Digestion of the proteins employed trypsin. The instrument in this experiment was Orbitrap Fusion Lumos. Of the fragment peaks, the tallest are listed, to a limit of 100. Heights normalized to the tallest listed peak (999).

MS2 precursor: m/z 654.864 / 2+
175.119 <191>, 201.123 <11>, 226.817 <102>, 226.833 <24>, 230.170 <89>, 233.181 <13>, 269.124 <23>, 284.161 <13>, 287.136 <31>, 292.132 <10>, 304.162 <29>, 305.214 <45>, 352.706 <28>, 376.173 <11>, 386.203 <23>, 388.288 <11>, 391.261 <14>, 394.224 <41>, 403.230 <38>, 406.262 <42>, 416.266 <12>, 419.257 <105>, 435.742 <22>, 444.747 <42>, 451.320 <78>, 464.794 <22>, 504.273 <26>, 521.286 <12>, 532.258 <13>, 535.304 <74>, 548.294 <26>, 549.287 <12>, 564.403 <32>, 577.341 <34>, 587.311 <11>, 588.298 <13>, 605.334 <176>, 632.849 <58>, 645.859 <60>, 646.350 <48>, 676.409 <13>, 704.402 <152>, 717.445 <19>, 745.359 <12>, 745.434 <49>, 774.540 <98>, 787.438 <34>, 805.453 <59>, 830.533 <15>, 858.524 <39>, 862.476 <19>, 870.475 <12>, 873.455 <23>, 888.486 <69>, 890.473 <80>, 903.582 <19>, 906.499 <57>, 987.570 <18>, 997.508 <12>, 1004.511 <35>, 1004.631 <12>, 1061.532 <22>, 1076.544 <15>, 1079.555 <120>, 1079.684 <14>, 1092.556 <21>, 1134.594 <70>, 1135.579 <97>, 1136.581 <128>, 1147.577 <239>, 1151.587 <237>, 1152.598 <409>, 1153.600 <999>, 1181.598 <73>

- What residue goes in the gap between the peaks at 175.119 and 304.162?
  The difference is 129.043, which corresponds to glutamate (E), residue mass 129.043.

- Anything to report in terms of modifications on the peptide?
  Yes, the peptide bears a TMTpro tag on the N-terminus.

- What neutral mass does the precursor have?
  1307.713 Da, found by subtracting 1.00728 from the m/z and multiplying the difference by 2.

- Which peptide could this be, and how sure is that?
  #1 [TMTpro]-NWVTTVER (0.99)

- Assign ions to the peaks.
  175.12: y1 | 304.16: y2 | 403.23: y3 | 504.27: y4 | 890.47: y7 | 419.26: b1 | 605.33: b2 | 704.40: b3 | 805.45: b4 | 906.50: b5 | 1134.59: b7 | 287.14: y2-NH3 | 386.20: y3-NH3 | 587.31: y5-H2O | 588.30: y5-NH3 | 873.46: y7-NH3 | 787.44: b4-H2O | 888.49: b5-H2O | 987.57: b6-H2O | 391.26: a1 | 577.34: a2 | 676.41: a3 | 645.86: precursor-H2O++ | 646.35: precursor-NH3++ | 305.21: intact tag

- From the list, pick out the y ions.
  y1, y2, y3, y4 and y7.

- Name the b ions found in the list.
  b1, b2, b3, b4, b5 and b7.

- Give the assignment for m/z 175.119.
  Ion y1 is the peak at m/z 175.119: the last residue (R), charge 1+.